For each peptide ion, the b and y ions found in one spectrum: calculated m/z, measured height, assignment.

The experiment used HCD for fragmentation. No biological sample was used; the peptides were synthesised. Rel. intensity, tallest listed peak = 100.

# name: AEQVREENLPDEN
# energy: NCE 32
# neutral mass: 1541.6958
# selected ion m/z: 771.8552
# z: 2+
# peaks
mz=133.061 int=13.0 y1
mz=201.087 int=5.0 b2
mz=262.103 int=12.0 y2
mz=329.146 int=6.0 b3
mz=377.130 int=7.0 y3
mz=428.214 int=1.0 b4
mz=474.183 int=100.0 y4
mz=478.725 int=5.0 b8(2+)
mz=535.267 int=4.0 b9(2+)
mz=584.315 int=6.0 b5
mz=587.267 int=7.0 y5
mz=713.358 int=3.0 b6
mz=842.400 int=11.0 b7
mz=956.443 int=41.0 b8
mz=1069.527 int=88.0 b9
mz=1115.496 int=3.0 y9
mz=1214.565 int=2.0 y10
mz=1281.607 int=13.0 b11
mz=1410.650 int=4.0 b12

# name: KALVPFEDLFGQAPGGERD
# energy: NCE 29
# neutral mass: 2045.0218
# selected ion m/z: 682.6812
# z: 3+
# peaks
mz=134.045 int=3.0 y1
mz=200.139 int=1.0 b2
mz=290.146 int=2.0 y2
mz=313.223 int=3.0 b3
mz=315.646 int=51.0 y6(2+)
mz=351.164 int=7.0 y7(2+)
mz=412.292 int=38.0 b4
mz=476.210 int=2.0 y4
mz=517.239 int=3.0 y10(2+)
mz=533.231 int=13.0 y5
mz=580.821 int=2.0 b10(2+)
mz=609.332 int=1.0 b11(2+)
mz=630.284 int=100.0 y6
mz=631.294 int=21.0 y12(2+)
mz=656.413 int=3.0 b6
mz=673.361 int=5.0 b12(2+)
mz=701.321 int=26.0 y7
mz=708.880 int=4.0 b13(2+)
mz=785.456 int=5.0 b7
mz=817.876 int=7.0 y15(2+)
mz=829.380 int=5.0 y8
mz=886.401 int=16.0 y9
mz=900.483 int=8.0 b8
mz=1013.567 int=18.0 b9
mz=1033.470 int=10.0 y10
mz=1160.635 int=4.0 b10
mz=1217.656 int=3.0 b11
mz=1345.715 int=2.0 b12
mz=1416.752 int=2.0 b13

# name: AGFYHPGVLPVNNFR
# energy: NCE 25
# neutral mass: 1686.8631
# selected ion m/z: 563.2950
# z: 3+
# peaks
mz=129.066 int=3.0 b2
mz=322.187 int=1.0 y2
mz=373.701 int=100.0 y6(2+)
mz=415.203 int=7.0 b8(2+)
mz=430.243 int=10.0 y7(2+)
mz=436.230 int=5.0 y3
mz=471.745 int=11.0 b9(2+)
mz=520.272 int=10.0 b10(2+)
mz=550.273 int=37.0 y4
mz=556.814 int=4.0 y10(2+)
mz=569.806 int=1.0 b11(2+)
mz=576.257 int=9.0 b5
mz=625.344 int=2.0 y11(2+)
mz=649.342 int=18.0 y5
mz=706.875 int=5.0 y12(2+)
mz=730.331 int=2.0 b7
mz=746.394 int=99.0 y6
mz=780.410 int=12.0 y13(2+)
mz=808.920 int=15.0 y14(2+)
mz=829.399 int=54.0 b8
mz=859.478 int=3.0 y7
mz=942.483 int=48.0 b9
mz=1112.621 int=6.0 y10

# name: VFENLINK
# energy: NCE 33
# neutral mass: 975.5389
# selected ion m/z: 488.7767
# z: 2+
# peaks
mz=147.113 int=29.0 y1
mz=247.144 int=30.0 b2
mz=261.156 int=98.0 y2
mz=374.240 int=43.0 y3
mz=376.187 int=2.0 b3
mz=439.243 int=8.0 y7(2+)
mz=487.324 int=19.0 y4
mz=490.230 int=3.0 b4
mz=601.367 int=41.0 y5
mz=603.314 int=5.0 b5
mz=730.409 int=100.0 y6
mz=877.478 int=81.0 y7

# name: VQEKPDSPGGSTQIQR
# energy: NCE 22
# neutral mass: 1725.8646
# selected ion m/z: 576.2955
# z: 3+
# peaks
mz=175.119 int=9.0 y1
mz=228.134 int=39.0 b2
mz=272.664 int=2.0 y4(2+)
mz=303.178 int=13.0 y2
mz=323.188 int=12.0 y5(2+)
mz=349.179 int=2.0 b6(2+)
mz=357.177 int=7.0 b3
mz=366.704 int=7.0 y6(2+)
mz=392.695 int=5.0 b7(2+)
mz=395.214 int=5.0 y7(2+)
mz=416.262 int=20.0 y3
mz=441.222 int=15.0 b8(2+)
mz=469.733 int=14.0 b9(2+)
mz=472.251 int=100.0 y9(2+)
mz=485.272 int=2.0 b4
mz=498.243 int=14.0 b10(2+)
mz=515.767 int=10.0 y10(2+)
mz=541.759 int=19.0 b11(2+)
mz=544.320 int=26.0 y4
mz=592.283 int=6.0 b12(2+)
mz=621.807 int=9.0 y12(2+)
mz=645.368 int=24.0 y5
mz=656.312 int=13.0 b13(2+)
mz=685.855 int=11.0 y13(2+)
mz=697.352 int=5.0 b6
mz=712.854 int=7.0 b14(2+)
mz=732.400 int=15.0 y6
mz=750.376 int=100.0 y14(2+)
mz=776.884 int=7.0 b15(2+)
mz=784.384 int=38.0 b7
mz=789.421 int=13.0 y7
mz=814.405 int=20.0 y15(2+)
mz=846.443 int=23.0 y8
mz=938.458 int=6.0 b9
mz=943.496 int=4.0 y9
mz=995.479 int=4.0 b10
mz=1082.511 int=4.0 b11
mz=1183.559 int=1.0 b12
mz=1242.607 int=1.0 y12

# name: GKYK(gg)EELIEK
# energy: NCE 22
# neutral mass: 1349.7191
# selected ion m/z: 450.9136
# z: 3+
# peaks
mz=147.113 int=25.0 y1
mz=186.124 int=47.9 b2
mz=251.665 int=14.6 y4(2+)
mz=276.155 int=39.6 y2
mz=296.166 int=100.0 b4(2+)
mz=316.187 int=4.2 y5(2+)
mz=349.187 int=10.4 b3
mz=360.687 int=41.7 b5(2+)
mz=380.708 int=6.2 y6(2+)
mz=389.239 int=85.4 y3
mz=425.209 int=54.2 b6(2+)
mz=481.751 int=37.5 b7(2+)
mz=501.777 int=20.8 y7(2+)
mz=502.324 int=91.7 y4
mz=538.293 int=10.4 b8(2+)
mz=583.309 int=79.1 y8(2+)
mz=591.325 int=27.1 b4
mz=602.814 int=6.2 b9(2+)
mz=631.366 int=77.1 y5
mz=647.356 int=37.5 y9(2+)
mz=720.367 int=18.8 b5
mz=760.409 int=89.6 y6
mz=849.410 int=25.0 b6
mz=962.494 int=12.5 b7

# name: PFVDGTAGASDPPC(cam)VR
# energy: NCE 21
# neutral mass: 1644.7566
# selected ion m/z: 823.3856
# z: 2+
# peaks
mz=459.224 int=13.3 b4
mz=628.324 int=100.0 y5
mz=688.330 int=6.7 b7
mz=830.383 int=6.7 y7
mz=958.441 int=13.3 y9
mz=1018.448 int=73.3 b11
mz=1029.478 int=6.7 y10
mz=1187.547 int=6.7 y12

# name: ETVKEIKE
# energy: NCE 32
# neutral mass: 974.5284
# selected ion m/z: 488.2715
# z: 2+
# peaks
mz=148.060 int=100.0 y1
mz=231.098 int=37.8 b2
mz=276.155 int=85.5 y2
mz=323.692 int=10.0 y5(2+)
mz=330.166 int=5.6 b3
mz=373.226 int=21.1 y6(2+)
mz=389.239 int=42.2 y3
mz=414.745 int=46.7 b7(2+)
mz=423.750 int=43.3 y7(2+)
mz=458.261 int=17.8 b4
mz=518.282 int=33.3 y4
mz=587.304 int=52.2 b5
mz=646.377 int=81.1 y5
mz=700.388 int=38.9 b6
mz=745.445 int=44.4 y6
mz=828.483 int=10.0 b7
mz=846.493 int=11.1 y7

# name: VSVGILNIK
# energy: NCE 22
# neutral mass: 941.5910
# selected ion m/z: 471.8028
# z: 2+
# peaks
mz=147.113 int=3.0 y1
mz=187.108 int=63.0 b2
mz=260.197 int=2.0 y2
mz=286.176 int=4.0 b3
mz=343.198 int=6.0 b4
mz=374.240 int=7.0 y3
mz=378.753 int=46.0 y7(2+)
mz=422.269 int=7.0 y8(2+)
mz=456.282 int=5.0 b5
mz=487.324 int=25.0 y4
mz=600.408 int=13.0 y5
mz=657.429 int=100.0 y6
mz=756.498 int=74.0 y7
mz=843.530 int=43.0 y8

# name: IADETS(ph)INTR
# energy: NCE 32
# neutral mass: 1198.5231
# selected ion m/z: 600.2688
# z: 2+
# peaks
mz=175.119 int=33.0 y1
mz=185.128 int=100.0 b2
mz=276.167 int=21.0 y2
mz=300.155 int=58.0 b3
mz=390.210 int=67.0 y3
mz=429.198 int=8.0 b4
mz=503.294 int=44.0 y4
mz=670.292 int=20.0 y5
mz=771.340 int=20.0 y6
mz=1015.409 int=63.0 y8
mz=1086.446 int=58.0 y9

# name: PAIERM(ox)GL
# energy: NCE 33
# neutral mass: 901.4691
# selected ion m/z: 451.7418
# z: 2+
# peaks
mz=132.102 int=30.0 y1
mz=169.097 int=100.0 b2
mz=189.123 int=3.3 y2
mz=282.181 int=8.3 b3
mz=284.166 int=3.3 b5(2+)
mz=386.195 int=3.3 b7(2+)
mz=411.224 int=6.7 b4
mz=492.260 int=15.0 y4
mz=621.302 int=41.7 y5
mz=734.387 int=83.3 y6
mz=771.382 int=5.0 b7
mz=805.424 int=95.0 y7

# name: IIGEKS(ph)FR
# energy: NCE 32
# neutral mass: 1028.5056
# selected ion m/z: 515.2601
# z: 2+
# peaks
mz=175.119 int=17.0 y1
mz=227.175 int=45.0 b2
mz=284.197 int=10.0 b3
mz=309.144 int=5.0 y4(2+)
mz=322.187 int=40.0 y2
mz=402.176 int=48.0 y6(2+)
mz=413.239 int=5.0 b4
mz=458.718 int=62.0 y7(2+)
mz=489.186 int=8.0 y3
mz=541.334 int=2.0 b5
mz=617.281 int=6.0 y4
mz=746.323 int=3.0 y5
mz=803.345 int=100.0 y6
mz=916.429 int=10.0 y7

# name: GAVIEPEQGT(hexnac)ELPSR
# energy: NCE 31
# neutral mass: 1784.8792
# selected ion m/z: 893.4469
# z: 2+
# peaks
mz=228.134 int=57.0 b3
mz=341.218 int=16.0 b4
mz=359.204 int=22.0 y3
mz=470.261 int=14.0 b5
mz=472.288 int=10.0 y4
mz=601.330 int=2.0 y5
mz=658.820 int=2.0 y10(2+)
mz=962.479 int=8.0 y7
mz=1090.537 int=6.0 y8
mz=1219.580 int=2.0 y9
mz=1316.633 int=100.0 y10
mz=1427.690 int=1.0 b12
mz=1445.675 int=21.0 y11
mz=1558.760 int=2.0 y12